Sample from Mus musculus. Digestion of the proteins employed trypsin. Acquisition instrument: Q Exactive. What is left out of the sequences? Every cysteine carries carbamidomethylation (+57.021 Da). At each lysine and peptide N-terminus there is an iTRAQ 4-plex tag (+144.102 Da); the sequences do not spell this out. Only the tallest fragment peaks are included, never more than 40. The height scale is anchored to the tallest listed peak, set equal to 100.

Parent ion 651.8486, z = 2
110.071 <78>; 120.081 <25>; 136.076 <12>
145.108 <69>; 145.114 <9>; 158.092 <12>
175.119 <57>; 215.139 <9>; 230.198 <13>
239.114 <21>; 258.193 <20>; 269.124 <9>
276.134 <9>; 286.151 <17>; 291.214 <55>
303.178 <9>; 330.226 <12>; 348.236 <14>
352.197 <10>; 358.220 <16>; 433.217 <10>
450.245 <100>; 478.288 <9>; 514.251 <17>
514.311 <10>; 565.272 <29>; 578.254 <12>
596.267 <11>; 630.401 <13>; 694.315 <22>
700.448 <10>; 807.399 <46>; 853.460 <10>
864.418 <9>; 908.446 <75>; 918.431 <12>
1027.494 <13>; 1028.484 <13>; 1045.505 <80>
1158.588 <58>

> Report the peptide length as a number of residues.
A total of 9 residues.

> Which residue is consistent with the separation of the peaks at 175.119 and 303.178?
With a residue mass of 128.059, glutamine (Q) matches the gap of 128.059.

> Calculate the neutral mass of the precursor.
A neutral mass of 1301.683 Da follows from (m/z − 1.00728) × 2.

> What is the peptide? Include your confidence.
1) IHTLEDFQR [99%]

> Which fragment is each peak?
  110.07 Imm-H
  120.08 Imm-F
  145.11 tag ion
  158.09 y1-NH3
  175.12 y1
  215.14 internal-TL
  230.20 a1
  239.11 internal-HT
  258.19 b1
  276.13 internal-FQ
  286.15 y2-NH3
  303.18 y2
  352.20 internal-HTL
  433.22 y3-NH3
  450.25 y3
  478.29 b3-H2O
  514.25 y8-H2O++
  565.27 y4
  694.32 y5
  807.40 y6
  853.46 b6
  908.45 y7
  1027.49 y8-H2O
  1028.48 y8-NH3
  1045.51 y8

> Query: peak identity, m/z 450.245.
That peak, m/z 450.245, is y3: the last 3 residues (FQR), charge 1+.

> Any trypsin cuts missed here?
No.

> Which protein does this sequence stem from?
3-hydroxyacyl-CoA dehydrogenase type-2 (Hsd17b10, O08756), residues 108 to 116.